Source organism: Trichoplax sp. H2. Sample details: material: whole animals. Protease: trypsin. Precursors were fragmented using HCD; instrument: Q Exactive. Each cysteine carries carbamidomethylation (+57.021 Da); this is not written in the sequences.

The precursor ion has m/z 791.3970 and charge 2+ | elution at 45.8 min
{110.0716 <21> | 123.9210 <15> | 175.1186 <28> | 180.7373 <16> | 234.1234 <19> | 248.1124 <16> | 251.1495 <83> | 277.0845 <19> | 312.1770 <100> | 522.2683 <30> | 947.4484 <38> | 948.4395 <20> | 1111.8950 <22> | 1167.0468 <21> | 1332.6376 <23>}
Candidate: IHGDVLPSHAQDHR
Confidence: probable
Elemental formula: C67H104N24O21
Monoisotopic mass: 1580.7808 Da
Mass error: -0.8 ppm
Backbone bonds with an ion: 5 of 13
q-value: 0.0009
Protein: Succinate-semialdehyde dehydrogenase (TRIADDRAFT_24320, B3RUT5)
Fragment matches:
175.1186	y1+
312.1770	y2+
947.4484	y8+
251.1495	b2+
522.2683	b5+
110.0716	immonium H